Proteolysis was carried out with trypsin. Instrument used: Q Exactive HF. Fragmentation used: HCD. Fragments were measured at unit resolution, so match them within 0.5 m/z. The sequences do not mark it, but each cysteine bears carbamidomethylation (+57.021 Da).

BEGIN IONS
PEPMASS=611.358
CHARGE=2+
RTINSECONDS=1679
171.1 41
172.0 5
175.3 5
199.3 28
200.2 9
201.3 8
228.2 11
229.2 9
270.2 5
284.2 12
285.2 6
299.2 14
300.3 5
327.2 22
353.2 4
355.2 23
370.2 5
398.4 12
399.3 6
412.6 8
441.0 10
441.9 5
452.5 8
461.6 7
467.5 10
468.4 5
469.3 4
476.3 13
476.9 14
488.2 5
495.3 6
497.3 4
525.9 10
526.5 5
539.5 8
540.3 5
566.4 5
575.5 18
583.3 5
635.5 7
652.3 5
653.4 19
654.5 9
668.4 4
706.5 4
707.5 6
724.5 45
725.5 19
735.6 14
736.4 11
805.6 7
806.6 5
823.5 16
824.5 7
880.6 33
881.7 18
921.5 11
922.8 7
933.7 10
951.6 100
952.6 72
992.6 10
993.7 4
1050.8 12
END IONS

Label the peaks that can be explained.
  175.3 y1 +R
  476.9 y8(2+)
  171.1 b2 +LG
  270.2 b3 +V
  398.4 b4 +Q
  583.3 b6 +KG
  566.4 b6-NH3
  370.2 a4

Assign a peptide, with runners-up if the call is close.
LGVQKGVLHDR 0.98